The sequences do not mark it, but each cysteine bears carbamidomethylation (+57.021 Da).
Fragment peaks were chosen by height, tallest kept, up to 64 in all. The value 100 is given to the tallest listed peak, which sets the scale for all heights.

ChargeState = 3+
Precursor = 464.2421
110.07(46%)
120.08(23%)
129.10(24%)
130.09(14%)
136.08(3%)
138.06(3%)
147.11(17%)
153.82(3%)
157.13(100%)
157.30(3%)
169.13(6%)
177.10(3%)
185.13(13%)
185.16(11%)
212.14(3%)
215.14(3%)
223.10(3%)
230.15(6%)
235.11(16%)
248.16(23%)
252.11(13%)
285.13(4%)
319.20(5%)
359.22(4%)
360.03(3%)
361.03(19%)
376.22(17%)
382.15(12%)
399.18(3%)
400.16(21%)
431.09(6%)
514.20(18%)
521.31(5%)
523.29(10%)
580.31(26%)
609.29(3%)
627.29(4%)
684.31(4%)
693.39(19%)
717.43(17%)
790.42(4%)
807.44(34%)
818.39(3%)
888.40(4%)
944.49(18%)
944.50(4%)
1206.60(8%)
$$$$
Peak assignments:
y1+	147.11
y2+	248.16
y3+	319.20
y4+	376.22
y5+	523.29
y6+	580.31
y7+	693.39
y8+	807.44
y9+	944.49
y11+	1206.60
b2+	185.13
y1-H2O+	129.10
y1-NH3+	130.09
y2-H2O+	230.15
y8-NH3+	790.42
a2+	157.13
internal-HN	252.11
internal-FH	285.13
internal-FHN	399.18
internal-DFH	400.16
internal-DFHN	514.20
imm. H	110.07
imm. F	120.08
Possible peptides:
* AIDFHNLGFGATK, 99%
PTMs: none; Formula: C64H95N17O18; Explained intensity: 77%; Observed mass: 1389.704 Da; Order not shown by the fragments: A1-I2, D3-F4

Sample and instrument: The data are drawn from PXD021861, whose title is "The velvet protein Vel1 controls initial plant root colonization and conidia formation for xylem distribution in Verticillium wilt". Species sampled: Verticillium dahliae JR2. Recorded for this sample: strain: JR2; material: mycelium; medium: potato dextrose medium; time: 72 h growth; extract: GFP-Trap affinity pull-down. Enzymatic digestion was performed using trypsin. Acquired on Q Exactive HF. Where isotope peaks gave a fragment's charge, it was converted to its singly charged m/z.